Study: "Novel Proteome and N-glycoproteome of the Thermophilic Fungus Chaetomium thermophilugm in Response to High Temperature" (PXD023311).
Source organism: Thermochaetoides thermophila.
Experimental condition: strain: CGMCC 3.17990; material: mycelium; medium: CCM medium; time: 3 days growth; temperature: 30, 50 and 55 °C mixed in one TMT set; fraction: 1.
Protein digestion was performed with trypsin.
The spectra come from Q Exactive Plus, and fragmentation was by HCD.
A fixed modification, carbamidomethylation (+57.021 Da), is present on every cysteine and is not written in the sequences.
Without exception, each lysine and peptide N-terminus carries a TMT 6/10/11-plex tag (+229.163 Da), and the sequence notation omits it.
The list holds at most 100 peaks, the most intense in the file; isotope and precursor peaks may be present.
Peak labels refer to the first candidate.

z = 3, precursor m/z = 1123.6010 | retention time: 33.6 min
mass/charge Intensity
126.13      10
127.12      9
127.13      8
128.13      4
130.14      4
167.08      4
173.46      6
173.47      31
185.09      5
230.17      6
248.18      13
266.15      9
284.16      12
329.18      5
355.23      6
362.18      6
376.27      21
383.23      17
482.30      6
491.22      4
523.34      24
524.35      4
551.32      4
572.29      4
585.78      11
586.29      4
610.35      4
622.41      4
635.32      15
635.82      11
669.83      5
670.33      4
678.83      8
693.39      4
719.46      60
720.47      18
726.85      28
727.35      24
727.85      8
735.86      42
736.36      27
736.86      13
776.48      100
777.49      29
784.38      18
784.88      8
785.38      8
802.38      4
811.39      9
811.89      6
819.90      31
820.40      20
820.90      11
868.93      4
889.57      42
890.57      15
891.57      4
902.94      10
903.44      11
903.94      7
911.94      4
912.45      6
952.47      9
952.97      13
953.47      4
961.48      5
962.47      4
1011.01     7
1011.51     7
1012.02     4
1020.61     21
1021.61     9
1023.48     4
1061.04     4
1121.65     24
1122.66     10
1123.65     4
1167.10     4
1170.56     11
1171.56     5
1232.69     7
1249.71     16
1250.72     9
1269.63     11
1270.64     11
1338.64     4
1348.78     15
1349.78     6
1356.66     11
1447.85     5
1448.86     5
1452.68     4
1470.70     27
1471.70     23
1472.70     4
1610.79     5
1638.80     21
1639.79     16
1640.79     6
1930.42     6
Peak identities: 126.13 [tag reporter]; 127.12 [tag reporter]; 127.13 [tag reporter]; 128.13 [tag reporter]; 130.14 [tag reporter]; 167.08 [PS-18 internal]; 185.09 [PS internal]; 230.17 [intact tag]; 266.15 [PAP internal]; 284.16 [PSV internal]; 329.18 [VQT internal]; 376.27 [y1]; 383.23 [PSVV internal]; 482.30 [PSVVV internal]; 523.34 [y2]; 524.35 [y2 M+1]; 551.32 [PAPSVV internal]; 585.78 [b8^2]; 586.29 [b8^2 M+1]; 610.35 [PSVVVQ internal]; 622.41 [y3]; 635.32 [b9^2]; 635.82 [b9^2 M+1]; 669.83 [b10-18^2]; 670.33 [b10-18^2 M+1]; 678.83 [b10^2]; 719.46 [y4]; 720.47 [y4 M+1]; 726.85 [b11-18^2]; 727.35 [b11-18^2 M+1]; 727.85 [b11-18^2 M+2]; 735.86 [b11^2]; 736.36 [b11^2 M+1]; 736.86 [b11^2 M+2]; 776.48 [y5]; 777.49 [y5 M+1]; 784.38 [b12^2]; 784.88 [b12^2 M+1]; 785.38 [b12^2 M+2]; 811.39 [b13-17^2]; 811.89 [b13-17^2 M+1]; 819.90 [b13^2]; 820.40 [b13^2 M+1]; 820.90 [b13^2 M+2]; 889.57 [y6]; 890.57 [y6 M+1]; 891.57 [y6 M+2]; 902.94 [b15-18^2]; 903.44 [b15-18^2 M+1]; 903.94 [b15-18^2 M+2]; 911.94 [b15^2]; 912.45 [b15^2 M+1]; 952.47 [b16-18^2]; 952.97 [b16-17^2]; 953.47 [b16-17^2 M+1]; 961.48 [b16^2]; 1011.01 [b17^2]; 1011.51 [b17^2 M+1]; 1012.02 [b17^2 M+2]; 1020.61 [y7]; 1021.61 [y7 M+1]; 1023.48 [b7]; 1121.65 [y8]; 1122.66 [y8 M+1]; 1170.56 [b8]; 1171.56 [b8 M+1]; 1232.69 [y9-17]; 1249.71 [y9]; 1250.72 [y9 M+1]; 1269.63 [b9]; 1270.64 [b9 M+1]; 1348.78 [y10]; 1349.78 [y10 M+1]; 1356.66 [b10]; 1447.85 [y11]; 1448.86 [y11 M+1]; 1470.70 [b11]; 1471.70 [b11 M+1]; 1472.70 [b11 M+2]; 1610.79 [a13]; 1638.80 [b13]; 1639.79 [b13 M+1]; 1640.79 [b13 M+2]
Sequence: Q(-nh3)LHEESSFVSNPAPSVVVQTMLGPVFK - medium, 65%
Precursor neutral mass: 3367.781 Da